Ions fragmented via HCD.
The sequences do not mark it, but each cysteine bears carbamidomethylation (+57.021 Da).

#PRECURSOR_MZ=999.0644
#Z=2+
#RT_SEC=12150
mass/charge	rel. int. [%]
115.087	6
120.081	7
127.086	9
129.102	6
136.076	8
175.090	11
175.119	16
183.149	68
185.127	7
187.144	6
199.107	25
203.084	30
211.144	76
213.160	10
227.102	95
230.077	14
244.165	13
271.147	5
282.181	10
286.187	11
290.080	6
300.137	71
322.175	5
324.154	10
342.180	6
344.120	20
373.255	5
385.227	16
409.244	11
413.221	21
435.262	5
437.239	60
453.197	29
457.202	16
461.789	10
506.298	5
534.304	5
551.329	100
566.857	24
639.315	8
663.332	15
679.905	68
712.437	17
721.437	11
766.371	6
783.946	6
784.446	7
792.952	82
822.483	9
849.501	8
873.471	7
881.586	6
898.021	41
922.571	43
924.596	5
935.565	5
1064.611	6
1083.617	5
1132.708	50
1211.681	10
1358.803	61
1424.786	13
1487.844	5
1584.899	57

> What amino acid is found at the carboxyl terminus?
Arginine, symbol R.

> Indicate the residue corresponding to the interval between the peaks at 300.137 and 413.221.
A residue mass of 113.084, that of leucine or isoleucine (L/I), matches the observed gap of 113.084.

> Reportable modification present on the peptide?
Negative.

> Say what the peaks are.
* 175.119 = y1
* 373.255 = y3
* 712.437 = y6
* 922.571 = y8
* 1132.708 = y10
* 566.857 = y10(2+)
* 1358.803 = y12
* 679.905 = y12(2+)
* 1487.844 = y13
* 1584.899 = y14
* 792.952 = y14(2+)
* 849.501 = y15(2+)
* 898.021 = y16(2+)
* 203.084 = b2
* 300.137 = b3
* 413.221 = b4
* 639.315 = b6
* 783.946 = y14-H2O(2+)
* 784.446 = y14-NH3(2+)
* 175.090 = a2
* 385.227 = a4
* 183.149 = internal PL-CO
* 199.107 = internal PE-CO
* 211.144 = internal PL
* 227.102 = internal PE
* 324.154 = internal PEP
* 437.239 = internal PLPE
* 453.197 = internal PEPE
* 663.332 = internal PLPEPE

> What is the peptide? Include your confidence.
AMPLPEPEPLPLPLEVVR, probability 0.99

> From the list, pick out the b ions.
b2, b3, b4 and b6.